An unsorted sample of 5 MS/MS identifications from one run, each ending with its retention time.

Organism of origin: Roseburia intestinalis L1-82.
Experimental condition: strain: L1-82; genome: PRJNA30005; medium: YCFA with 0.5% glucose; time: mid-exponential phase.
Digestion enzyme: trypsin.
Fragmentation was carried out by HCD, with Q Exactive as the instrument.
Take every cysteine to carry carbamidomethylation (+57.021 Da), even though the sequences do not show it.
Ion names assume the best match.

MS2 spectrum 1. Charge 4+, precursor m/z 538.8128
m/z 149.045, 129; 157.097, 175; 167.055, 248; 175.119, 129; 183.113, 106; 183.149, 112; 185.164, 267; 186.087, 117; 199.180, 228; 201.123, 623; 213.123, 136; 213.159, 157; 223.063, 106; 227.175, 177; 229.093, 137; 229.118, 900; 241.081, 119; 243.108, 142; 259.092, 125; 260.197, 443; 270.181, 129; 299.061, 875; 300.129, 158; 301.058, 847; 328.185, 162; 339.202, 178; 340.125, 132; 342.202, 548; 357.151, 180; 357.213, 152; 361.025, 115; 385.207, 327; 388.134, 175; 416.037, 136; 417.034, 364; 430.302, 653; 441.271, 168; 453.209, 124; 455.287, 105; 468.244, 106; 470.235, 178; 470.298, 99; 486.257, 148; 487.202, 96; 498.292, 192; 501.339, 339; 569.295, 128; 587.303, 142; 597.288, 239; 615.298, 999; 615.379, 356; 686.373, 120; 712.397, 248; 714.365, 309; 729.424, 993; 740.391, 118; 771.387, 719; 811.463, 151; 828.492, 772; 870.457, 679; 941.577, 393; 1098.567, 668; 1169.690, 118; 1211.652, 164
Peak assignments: y2 (260.20) | y4 (430.30) | y5 (501.34) | y6 (615.38) | y7 (729.42) | y8 (828.49) | y9 (941.58) | y11 (1169.69) | b3 (357.21) | b4 (486.26) | b5 (615.30) | b6 (714.37) | b7 (771.39) | b8 (870.46) | b10 (1098.57) | b11 (1211.65) | y8-17 (811.46) | b3-18 (339.20) | b4-18 (468.24) | b5-18 (597.29) | a5 (587.30) | a6 (686.37) | int VG (157.10) | int VI-28 (185.16) | int NA (186.09) | int IL-28 (199.18) | int VE-28 (201.12) | int VI (213.16) | int IL (227.18) | int NN (229.09) | int VE (229.12) | int EE-18 (241.08) | int NAG (243.11) | int EE (259.09) | int GVI (270.18) | int NNA (300.13) | int VID (328.19) | int IDI (342.20) | int NNAG (357.15) | int EVGV (385.21) | int EEE (388.13) | int VIDI (441.27) | int IDIL (455.29) | int VEEE (487.20)
Candidates, best first: {"KVEEEVGVIDILVNNAGIIK": 0.99}
RT (min): 53.5

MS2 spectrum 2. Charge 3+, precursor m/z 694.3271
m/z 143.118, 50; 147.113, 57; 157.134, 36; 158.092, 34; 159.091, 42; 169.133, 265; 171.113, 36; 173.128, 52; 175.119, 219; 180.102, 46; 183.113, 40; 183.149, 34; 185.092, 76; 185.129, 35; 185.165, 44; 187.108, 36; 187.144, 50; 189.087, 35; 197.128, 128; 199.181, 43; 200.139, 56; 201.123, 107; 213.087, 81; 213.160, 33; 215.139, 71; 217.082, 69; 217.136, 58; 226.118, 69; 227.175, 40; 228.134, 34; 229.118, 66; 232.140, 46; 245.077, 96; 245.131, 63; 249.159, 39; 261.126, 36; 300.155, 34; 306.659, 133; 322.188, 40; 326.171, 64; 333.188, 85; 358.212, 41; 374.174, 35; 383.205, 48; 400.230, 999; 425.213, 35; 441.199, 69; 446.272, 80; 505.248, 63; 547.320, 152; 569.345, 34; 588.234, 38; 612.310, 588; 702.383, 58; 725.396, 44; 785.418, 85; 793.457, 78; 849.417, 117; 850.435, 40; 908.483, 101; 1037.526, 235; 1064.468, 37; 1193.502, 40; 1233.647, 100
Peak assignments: y1 (175.12) | y3 (400.23) | y5 (612.31) | y5^2 (306.66) | y6 (725.40) | b2 (245.13) | b3 (374.17) | b9 (1064.47) | b10 (1193.50) | y1-17 (158.09) | y3-17 (383.21) | a2 (217.14) | int IPD (326.17)
Candidates, best first: {"IMELM[+15.9949]DTVDEYIPDPQR": 0.95}
RT (min): 48.0

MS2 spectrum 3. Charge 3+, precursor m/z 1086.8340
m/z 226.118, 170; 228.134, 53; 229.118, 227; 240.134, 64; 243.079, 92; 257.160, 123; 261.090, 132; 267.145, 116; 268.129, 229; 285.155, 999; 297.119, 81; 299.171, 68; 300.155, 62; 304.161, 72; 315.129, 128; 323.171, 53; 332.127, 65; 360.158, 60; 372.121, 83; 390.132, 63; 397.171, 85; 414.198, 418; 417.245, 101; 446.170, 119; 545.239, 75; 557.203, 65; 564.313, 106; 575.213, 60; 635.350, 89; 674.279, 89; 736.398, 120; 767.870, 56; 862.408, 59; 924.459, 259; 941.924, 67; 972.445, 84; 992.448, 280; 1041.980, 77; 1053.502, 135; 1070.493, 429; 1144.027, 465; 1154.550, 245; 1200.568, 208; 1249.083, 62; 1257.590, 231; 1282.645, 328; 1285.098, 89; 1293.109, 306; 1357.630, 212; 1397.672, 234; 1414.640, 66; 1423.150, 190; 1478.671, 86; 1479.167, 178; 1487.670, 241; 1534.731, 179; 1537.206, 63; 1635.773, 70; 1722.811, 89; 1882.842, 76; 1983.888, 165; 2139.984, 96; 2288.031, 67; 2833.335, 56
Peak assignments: y2 (304.16) | y3 (417.25) | y4 (564.31) | y5 (635.35) | y6 (736.40) | y8 (924.46) | y9 (1053.50) | y10 (1154.55) | y11 (1282.65) | y12 (1397.67) | y13 (1534.73) | y13^2 (767.87) | y14 (1635.77) | y15 (1722.81) | y16 (1882.84) | y16^2 (941.92) | y17 (1983.89) | y17^2 (992.45) | y18^2 (1041.98) | y19 (2139.98) | y19^2 (1070.49) | y20^2 (1144.03) | y21^2 (1200.57) | y22^2 (1257.59) | y23^2 (1293.11) | y24^2 (1357.63) | y25^2 (1423.15) | y26^2 (1487.67) | y27^2 (1537.21) | b3 (285.16) | b4 (414.20) | b5 (545.24) | b6 (674.28) | b9 (972.45) | y22-17^2 (1249.08) | y25-17^2 (1414.64) | y26-18^2 (1478.67) | y26-17^2 (1479.17) | b3-18 (267.15) | b3-17 (268.13) | b4-17 (397.17) | a3 (257.16) | int NL (228.13) | int VE (229.12) | int EM-18 (243.08) | int EM (261.09) | int EAN-18 (297.12) | int ANL (299.17) | int AVE (300.16) | int EAN (315.13) | int MEA (332.13) | int VEM (360.16) | int EME-18 (372.12) | int EME (390.13) | int MEAN (446.17)
Candidates, best first: {"NAVEMEANLFGVTCSTHDKTEGMTAFLER": 0.99}
RT (min): 44.9

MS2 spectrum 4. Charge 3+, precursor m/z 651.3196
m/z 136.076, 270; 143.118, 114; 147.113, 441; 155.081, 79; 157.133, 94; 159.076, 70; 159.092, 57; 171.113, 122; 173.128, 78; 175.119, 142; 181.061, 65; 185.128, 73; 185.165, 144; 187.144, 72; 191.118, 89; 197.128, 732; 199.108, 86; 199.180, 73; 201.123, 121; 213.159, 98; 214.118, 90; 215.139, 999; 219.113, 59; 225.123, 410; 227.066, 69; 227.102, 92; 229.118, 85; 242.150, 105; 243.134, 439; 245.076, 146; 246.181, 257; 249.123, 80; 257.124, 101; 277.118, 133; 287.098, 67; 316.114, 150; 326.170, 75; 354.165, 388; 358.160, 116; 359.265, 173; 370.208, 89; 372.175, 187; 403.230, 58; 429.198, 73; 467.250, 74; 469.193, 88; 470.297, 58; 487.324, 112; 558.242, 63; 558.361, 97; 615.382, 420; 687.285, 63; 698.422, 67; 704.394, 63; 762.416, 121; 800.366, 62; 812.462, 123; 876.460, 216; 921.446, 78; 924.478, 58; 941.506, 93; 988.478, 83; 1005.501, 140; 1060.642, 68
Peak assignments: y1 (147.11) | y2 (246.18) | y3 (359.27) | y4 (487.32) | y5 (558.36) | y6 (615.38) | y7 (762.42) | y8 (876.46) | y9 (1005.50) | b2 (243.13) | b3 (372.18) | b7 (800.37) | y4-17 (470.30) | y7-64 (698.42) | y8-64 (812.46) | y9-64 (941.51) | y9-17 (988.48) | b2-18 (225.12) | b3-18 (354.17) | b4-18 (467.25) | a2 (215.14) | int LV-28 (185.17) | int AF-28 (191.12) | int LV (213.16) | int AF (219.11) | int ED-18 (227.07) | int QL (242.15) | int ED (245.08) | int FE-28 (249.12) | int GAQ (257.12) | int FE (277.12) | int EDA (316.11) | int LED (358.16) | int GAQL (370.21) | int LEDA (429.20)
Candidates, best first: {"EIELEDAFENM[+15.9949]GAQLVK": 0.99}
RT (min): 46.1

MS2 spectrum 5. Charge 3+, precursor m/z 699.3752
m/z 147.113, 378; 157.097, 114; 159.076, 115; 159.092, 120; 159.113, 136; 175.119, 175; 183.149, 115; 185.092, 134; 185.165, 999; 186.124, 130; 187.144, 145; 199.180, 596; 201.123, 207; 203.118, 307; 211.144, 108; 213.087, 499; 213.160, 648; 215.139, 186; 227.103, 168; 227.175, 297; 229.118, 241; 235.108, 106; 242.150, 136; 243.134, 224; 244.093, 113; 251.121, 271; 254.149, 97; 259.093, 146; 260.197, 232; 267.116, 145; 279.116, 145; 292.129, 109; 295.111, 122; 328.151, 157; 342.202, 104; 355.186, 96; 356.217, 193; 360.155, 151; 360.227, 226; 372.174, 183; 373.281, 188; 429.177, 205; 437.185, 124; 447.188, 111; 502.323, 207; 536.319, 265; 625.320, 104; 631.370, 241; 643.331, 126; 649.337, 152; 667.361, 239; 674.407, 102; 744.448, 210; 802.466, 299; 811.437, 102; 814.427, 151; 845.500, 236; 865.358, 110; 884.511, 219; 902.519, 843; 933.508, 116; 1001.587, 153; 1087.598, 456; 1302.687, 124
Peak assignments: y1 (147.11) | y2 (260.20) | y3 (373.28) | y3^2 (187.14) | y4 (502.32) | y5 (631.37) | y6 (744.45) | y7 (845.50) | y8 (902.52) | y9 (1001.59) | b2 (213.16) | b3 (360.23) | b6 (649.34) | y8-18 (884.51) | a2 (185.17) | int EII (356.22) | int PDF (360.16) | int LEE (372.17) | int FMGT (437.19) | int PDFS (447.19)
Candidates, best first: {"VIFMGTPDFSVGTLEEIIK": 0.99}
RT (min): 68.2